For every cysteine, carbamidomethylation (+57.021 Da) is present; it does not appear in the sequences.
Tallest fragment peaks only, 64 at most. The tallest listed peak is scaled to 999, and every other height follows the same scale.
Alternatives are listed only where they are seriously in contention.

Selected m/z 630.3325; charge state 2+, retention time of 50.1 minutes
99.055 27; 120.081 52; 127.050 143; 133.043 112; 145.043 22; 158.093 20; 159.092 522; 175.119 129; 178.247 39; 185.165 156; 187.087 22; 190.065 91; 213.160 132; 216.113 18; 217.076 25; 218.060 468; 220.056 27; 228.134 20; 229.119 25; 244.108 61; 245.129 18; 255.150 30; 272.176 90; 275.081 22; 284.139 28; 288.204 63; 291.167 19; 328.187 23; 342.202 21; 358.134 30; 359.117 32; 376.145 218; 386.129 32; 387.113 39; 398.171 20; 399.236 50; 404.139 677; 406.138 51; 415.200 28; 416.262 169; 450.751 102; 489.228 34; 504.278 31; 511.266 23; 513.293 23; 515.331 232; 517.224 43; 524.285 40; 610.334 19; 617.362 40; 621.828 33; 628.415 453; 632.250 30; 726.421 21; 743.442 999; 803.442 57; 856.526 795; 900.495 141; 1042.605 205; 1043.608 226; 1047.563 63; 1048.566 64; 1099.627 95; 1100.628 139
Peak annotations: 175.119 is y1 +R | 288.204 is y2 +L | 416.262 is y3 +Q | 515.331 is y4 +V | 628.415 is y5 +L | 743.442 is y6 +D | 856.526 is y7 +I | 1042.605 is y8 +W | 1099.627 is y9 +G | 218.060 is b2 +CG | 404.139 is b3 +W | 517.224 is b4 +I | 632.250 is b5 +D | 158.093 is y1-NH3 | 399.236 is y3-NH3 | 726.421 is y6-NH3 | 513.293 is y8-NH3++ | 386.129 is b3-H2O | 133.043 is a1 | 190.065 is a2 | 376.145 is a3 | 489.228 is a4 | 185.165 is int LV-CO | 213.160 is int LV | 216.113 is int GW-CO | 228.134 is int VQ | 229.119 is int ID | 244.108 is int GW | 328.187 is int DLV | 342.202 is int IDL | 415.200 is int WID | 159.092 is W immonium | 1043.608 is y8 iso1
Proposed sequence: CGWIDLVQLR (confident)
Molecular formula: C56H90N16O15S | Monoisotopic mass: 1258.6492 Da | Error: +1.0 ppm | Intensity explained: 81% | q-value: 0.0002 | Neutral mass: 1258.650 Da | Residues whose order the peaks leave open: none

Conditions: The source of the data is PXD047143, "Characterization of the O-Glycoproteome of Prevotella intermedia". Derived from Prevotella intermedia ATCC 25611 = DSM 20706. Conditions of this sample: strain: ATCC 25611. Protease used: trypsin. The peptide ions were fragmented by HCD; the mass spectrometer was Orbitrap Fusion Lumos.